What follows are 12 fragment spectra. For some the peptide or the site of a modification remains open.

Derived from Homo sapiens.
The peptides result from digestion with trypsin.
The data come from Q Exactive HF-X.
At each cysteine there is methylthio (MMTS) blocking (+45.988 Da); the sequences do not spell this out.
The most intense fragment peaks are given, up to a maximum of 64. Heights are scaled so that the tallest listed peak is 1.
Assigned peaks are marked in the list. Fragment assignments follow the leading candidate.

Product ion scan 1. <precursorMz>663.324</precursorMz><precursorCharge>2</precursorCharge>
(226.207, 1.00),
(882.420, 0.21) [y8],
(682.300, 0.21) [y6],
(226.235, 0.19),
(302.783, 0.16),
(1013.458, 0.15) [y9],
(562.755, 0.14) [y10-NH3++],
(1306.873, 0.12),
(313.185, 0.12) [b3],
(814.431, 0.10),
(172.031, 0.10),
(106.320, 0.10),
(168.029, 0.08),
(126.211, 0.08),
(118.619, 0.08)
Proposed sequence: LAQMSICSSLAR
Match confidence: 90%
PTMs: only the fixed ones
Molecular formula: C53H96N16O17S3
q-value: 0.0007
Organism: Homo sapiens
Precursor neutral mass: 1324.633 Da
Stretches of unproven order: L1-Q3, S5-I6, C7-R12

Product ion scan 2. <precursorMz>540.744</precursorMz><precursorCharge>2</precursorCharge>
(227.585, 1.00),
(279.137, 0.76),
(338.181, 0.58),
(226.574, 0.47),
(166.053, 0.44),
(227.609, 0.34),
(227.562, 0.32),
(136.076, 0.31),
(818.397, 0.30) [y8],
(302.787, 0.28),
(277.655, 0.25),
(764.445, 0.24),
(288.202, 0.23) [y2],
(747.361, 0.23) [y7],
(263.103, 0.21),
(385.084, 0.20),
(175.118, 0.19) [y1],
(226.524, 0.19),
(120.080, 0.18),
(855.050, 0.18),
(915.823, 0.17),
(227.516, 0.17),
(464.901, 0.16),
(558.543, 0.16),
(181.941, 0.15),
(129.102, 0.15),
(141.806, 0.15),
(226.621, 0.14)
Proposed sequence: LCAGASEDIR
Match confidence: 90%
PTMs: only the fixed ones
Molecular formula: C42H73N13O16S2
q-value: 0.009
Organism: Homo sapiens
Precursor neutral mass: 1079.473 Da
Stretches of unproven order: L1-C2, G4-D8

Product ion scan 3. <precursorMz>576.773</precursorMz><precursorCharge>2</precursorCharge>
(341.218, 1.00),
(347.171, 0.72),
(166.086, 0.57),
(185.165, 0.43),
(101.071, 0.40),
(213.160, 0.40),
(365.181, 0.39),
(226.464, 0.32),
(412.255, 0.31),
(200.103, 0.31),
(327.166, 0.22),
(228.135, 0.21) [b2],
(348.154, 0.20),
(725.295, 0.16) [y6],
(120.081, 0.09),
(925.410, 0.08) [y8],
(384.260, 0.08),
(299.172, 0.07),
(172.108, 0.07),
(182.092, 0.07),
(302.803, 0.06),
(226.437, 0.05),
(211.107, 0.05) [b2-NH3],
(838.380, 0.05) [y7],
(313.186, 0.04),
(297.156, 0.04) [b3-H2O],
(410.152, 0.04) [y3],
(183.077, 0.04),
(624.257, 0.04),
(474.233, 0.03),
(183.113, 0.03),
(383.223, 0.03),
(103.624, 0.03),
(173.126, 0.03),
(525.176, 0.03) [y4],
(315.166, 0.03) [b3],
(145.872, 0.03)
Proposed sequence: INSITVDNCK
Match confidence: 90%
PTMs: only the fixed ones
Molecular formula: C46H81N13O17S2
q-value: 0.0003
Organism: Homo sapiens
Precursor neutral mass: 1151.531 Da
Stretches of unproven order: I1-N2, T5-V6, N8-K10

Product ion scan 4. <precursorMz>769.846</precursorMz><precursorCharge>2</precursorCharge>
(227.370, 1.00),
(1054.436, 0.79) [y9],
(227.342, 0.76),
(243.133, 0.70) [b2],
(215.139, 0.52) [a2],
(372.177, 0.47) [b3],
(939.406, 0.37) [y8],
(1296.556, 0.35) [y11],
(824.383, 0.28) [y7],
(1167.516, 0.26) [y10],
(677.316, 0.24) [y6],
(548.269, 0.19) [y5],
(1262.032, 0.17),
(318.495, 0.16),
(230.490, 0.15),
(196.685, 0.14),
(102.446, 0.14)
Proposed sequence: LEELDDFEEGSQK
Match confidence: 99%
PTMs: none
Molecular formula: C65H99N15O28
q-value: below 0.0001
Organism: Homo sapiens
Precursor neutral mass: 1537.677 Da
Stretches of unproven order: L1-E2, E9-K13

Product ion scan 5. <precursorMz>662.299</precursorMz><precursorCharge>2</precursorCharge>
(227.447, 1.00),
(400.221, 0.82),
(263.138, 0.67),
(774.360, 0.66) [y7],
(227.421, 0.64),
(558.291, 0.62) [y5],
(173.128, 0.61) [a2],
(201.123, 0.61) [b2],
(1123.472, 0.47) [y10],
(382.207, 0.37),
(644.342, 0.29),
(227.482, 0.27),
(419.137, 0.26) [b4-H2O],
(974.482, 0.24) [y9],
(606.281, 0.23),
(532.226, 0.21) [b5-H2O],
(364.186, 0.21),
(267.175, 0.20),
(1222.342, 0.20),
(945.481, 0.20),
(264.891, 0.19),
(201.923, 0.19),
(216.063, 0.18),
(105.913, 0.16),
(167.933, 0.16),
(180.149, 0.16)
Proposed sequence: SLCSITDPANEK
Match confidence: 90%
PTMs: only the fixed ones
Molecular formula: C53H90N14O21S2
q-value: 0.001
Organism: Homo sapiens
Precursor neutral mass: 1322.583 Da
Stretches of unproven order: S1-L2, S4-I5, T6-D7, P8-K12

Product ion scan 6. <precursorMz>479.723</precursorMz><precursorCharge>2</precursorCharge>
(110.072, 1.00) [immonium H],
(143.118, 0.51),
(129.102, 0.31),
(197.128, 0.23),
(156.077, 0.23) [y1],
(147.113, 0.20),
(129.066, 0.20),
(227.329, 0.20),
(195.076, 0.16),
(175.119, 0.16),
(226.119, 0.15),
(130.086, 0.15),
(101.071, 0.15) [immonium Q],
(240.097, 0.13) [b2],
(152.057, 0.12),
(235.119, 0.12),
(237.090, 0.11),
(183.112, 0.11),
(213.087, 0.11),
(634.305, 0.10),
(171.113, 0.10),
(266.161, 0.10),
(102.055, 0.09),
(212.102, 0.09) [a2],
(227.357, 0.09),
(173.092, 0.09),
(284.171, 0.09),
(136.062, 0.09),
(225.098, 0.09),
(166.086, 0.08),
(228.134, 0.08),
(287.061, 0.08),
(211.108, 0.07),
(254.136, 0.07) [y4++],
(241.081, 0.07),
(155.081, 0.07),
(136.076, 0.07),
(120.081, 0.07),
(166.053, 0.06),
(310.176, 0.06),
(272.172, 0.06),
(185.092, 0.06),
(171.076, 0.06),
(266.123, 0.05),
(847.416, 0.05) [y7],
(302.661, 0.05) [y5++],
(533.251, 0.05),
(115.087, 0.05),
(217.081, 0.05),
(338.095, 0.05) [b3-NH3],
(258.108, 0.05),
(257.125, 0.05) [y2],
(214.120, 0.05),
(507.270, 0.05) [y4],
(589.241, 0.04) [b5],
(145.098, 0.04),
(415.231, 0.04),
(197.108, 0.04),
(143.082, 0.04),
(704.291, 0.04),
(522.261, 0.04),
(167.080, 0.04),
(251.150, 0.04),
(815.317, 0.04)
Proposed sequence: [Gln->pyro-Glu]-QQDPHLTH
Match confidence: 99%
PTMs: cyclisation to pyroglutamate on the N-terminus
Molecular formula: C41H59N13O14
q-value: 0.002
Organism: Homo sapiens
Precursor neutral mass: 957.431 Da
Stretches of unproven order: none

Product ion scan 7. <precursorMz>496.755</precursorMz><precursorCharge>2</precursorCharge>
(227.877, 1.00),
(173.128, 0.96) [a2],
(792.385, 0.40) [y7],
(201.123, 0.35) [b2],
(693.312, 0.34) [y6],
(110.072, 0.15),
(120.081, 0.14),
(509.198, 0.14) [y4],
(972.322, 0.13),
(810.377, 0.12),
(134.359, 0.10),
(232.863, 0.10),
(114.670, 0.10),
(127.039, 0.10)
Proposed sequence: TVVALCGQR
Match confidence: 90%
PTMs: only the fixed ones
Molecular formula: C40H73N13O12S2
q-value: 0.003
Organism: Homo sapiens
Precursor neutral mass: 991.495 Da
Stretches of unproven order: T1-V2, A4-L5, C6-R9

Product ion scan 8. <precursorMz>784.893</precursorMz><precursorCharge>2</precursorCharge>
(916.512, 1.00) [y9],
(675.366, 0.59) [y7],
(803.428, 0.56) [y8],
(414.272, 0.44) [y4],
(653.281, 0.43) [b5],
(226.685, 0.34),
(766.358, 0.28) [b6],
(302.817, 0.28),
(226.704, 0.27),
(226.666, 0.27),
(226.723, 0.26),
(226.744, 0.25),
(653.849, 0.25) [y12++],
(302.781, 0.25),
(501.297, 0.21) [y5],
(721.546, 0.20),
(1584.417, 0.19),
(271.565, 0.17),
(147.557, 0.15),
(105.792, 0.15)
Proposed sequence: CIYNLLQSSSPAVK
Match confidence: 90%
PTMs: only the fixed ones
Molecular formula: C68H113N17O21S2
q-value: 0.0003
Organism: Homo sapiens
Precursor neutral mass: 1567.771 Da
Stretches of unproven order: C1-I2, Y3-L5, P11-K14

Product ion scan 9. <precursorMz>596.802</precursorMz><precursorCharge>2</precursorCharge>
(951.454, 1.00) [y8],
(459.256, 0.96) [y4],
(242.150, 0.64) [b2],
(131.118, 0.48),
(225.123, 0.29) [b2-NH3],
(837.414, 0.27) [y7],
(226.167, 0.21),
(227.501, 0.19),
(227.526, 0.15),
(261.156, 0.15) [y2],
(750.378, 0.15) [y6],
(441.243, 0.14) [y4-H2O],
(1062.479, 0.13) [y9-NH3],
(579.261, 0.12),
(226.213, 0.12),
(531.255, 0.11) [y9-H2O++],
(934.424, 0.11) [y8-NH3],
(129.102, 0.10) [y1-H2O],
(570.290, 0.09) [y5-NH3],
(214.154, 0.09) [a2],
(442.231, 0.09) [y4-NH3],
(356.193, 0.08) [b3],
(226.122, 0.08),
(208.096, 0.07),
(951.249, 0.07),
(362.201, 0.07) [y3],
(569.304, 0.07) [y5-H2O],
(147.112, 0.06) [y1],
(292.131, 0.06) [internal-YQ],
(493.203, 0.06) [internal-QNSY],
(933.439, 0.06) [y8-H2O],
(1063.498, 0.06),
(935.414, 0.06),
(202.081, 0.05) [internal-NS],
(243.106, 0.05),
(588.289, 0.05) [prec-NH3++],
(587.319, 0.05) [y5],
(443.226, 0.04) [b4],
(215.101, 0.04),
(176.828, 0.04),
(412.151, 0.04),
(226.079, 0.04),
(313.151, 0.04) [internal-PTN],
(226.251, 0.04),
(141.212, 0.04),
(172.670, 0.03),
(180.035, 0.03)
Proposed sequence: LQNSYQPTNK
Match confidence: 99%
PTMs: none
Molecular formula: C51H81N15O18
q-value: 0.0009
Organism: Homo sapiens
Precursor neutral mass: 1191.589 Da
Stretches of unproven order: L1-Q2

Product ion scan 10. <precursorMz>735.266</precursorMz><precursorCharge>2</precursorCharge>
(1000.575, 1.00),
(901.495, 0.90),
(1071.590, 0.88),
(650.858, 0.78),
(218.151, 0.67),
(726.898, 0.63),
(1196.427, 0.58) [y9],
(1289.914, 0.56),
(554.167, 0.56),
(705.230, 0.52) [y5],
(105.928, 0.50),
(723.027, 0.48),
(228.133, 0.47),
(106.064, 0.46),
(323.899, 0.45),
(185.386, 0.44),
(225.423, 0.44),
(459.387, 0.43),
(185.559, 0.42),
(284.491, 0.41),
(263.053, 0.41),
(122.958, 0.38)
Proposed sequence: DGTCTLQDCMYK
Match confidence: 60%
Other contenders: anything else 40%
Precursor neutral mass: 1468.517 Da

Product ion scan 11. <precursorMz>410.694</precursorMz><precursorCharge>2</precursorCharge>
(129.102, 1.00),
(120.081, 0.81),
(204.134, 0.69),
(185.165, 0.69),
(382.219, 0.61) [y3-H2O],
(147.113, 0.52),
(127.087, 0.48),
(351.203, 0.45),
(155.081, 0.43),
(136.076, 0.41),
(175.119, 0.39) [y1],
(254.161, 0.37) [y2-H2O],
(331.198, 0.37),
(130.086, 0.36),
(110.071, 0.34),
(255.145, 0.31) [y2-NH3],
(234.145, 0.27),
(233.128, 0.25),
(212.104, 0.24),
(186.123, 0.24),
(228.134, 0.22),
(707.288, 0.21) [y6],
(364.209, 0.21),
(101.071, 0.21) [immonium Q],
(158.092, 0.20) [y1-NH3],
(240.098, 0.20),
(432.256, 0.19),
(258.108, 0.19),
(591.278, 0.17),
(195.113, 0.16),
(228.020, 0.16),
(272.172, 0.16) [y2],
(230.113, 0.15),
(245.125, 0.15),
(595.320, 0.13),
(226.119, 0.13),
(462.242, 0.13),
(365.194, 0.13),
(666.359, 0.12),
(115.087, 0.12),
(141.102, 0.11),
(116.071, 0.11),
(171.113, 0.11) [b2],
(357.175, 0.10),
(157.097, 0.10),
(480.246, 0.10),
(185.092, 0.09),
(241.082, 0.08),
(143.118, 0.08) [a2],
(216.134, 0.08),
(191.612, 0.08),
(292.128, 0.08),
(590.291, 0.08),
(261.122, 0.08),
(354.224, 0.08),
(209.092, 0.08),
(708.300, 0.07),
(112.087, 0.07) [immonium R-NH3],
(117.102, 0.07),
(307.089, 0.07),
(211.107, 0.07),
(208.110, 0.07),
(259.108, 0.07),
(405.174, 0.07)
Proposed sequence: IGCTQPR
Match confidence: 90%
PTMs: only the fixed ones
Molecular formula: C32H57N11O10S2
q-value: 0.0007
Precursor neutral mass: 819.373 Da
Stretches of unproven order: C3-Q5

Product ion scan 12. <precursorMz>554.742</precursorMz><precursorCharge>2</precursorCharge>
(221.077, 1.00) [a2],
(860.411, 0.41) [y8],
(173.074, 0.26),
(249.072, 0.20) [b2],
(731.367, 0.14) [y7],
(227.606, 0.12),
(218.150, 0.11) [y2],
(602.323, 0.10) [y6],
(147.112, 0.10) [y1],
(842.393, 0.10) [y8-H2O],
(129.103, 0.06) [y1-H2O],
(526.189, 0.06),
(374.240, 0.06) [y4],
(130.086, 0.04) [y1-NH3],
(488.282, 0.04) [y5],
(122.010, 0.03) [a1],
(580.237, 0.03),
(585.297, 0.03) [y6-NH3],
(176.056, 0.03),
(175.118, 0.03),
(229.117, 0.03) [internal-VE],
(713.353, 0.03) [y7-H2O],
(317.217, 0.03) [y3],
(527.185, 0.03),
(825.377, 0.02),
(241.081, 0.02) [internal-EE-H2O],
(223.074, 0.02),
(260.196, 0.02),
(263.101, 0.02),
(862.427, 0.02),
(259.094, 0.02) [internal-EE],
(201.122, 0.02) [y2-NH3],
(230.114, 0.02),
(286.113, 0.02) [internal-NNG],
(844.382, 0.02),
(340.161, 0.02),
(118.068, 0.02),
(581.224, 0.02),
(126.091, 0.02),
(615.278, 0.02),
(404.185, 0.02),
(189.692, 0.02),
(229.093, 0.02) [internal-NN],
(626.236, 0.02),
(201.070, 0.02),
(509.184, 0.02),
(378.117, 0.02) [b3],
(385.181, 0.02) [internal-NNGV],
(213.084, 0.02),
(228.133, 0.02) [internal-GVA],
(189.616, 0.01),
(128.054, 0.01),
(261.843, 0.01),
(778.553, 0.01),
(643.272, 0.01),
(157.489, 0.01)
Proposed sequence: CVEENNGVAK
Match confidence: 99%
PTMs: only the fixed ones
Molecular formula: C43H73N13O17S2
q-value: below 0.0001
Organism: Homo sapiens
Precursor neutral mass: 1107.469 Da
Stretches of unproven order: C1-V2